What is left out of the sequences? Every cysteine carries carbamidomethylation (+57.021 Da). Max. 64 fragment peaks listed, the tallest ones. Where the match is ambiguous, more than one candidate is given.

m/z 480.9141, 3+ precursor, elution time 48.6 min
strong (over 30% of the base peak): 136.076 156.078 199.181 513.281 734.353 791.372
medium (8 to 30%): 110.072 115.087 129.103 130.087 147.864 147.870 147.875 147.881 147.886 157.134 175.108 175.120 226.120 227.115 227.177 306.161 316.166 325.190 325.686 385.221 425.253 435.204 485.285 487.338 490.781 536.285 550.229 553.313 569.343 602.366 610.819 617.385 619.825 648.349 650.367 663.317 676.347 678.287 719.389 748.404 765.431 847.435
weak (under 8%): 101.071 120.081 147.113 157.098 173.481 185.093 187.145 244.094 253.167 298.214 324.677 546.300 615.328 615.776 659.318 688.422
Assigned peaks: 156.078: y(1); 227.115: y(2); 425.253: y(4); 553.313: y(5); 650.367: y(6); 325.686: y(6)(2+); 385.221: b(3); 513.281: b(4); 676.347: b(5); 791.372: b(6); 536.285: y(5)-17; 253.167: b(2)-17; 659.318: b(5)-17; 485.285: a(4); 648.349: a(5); 325.190: internal-PQV; 101.071: Imm-Q; 110.072: Imm-H; 136.076: Imm-Y
Proposed peptide: IRDQYDPQVVAH
Confidence: very high, 99%
PTMs: none; Calculated monoisotopic mass: 1439.7157 Da; Mass error: +3.3 ppm; Intensity explained: 38%; Bond coverage: 8 of 11; From protein: 2-amino-3,7-dideoxy-D-threo-hept-6-ulosonate synthase (DVU_0460, Q72EV8); Precursor neutral mass: 1439.720 Da; Peptide ends: one end was not made by the enzyme; Residues whose order the peaks leave open: I1-D3

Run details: Sample from Nitratidesulfovibrio vulgaris str. Hildenborough. Experimental condition: strain: Hildenborough DSM 644; material: whole cell pellet; treatment: no sulfamethoxazole; dose: 0 µM; medium: hydrogen, acetate, sulfate; time: day 31, late stationary phase; extract: tryptic digest of crude extract. Digested with trypsin. Instrument and fragmentation method: Orbitrap Fusion, HCD.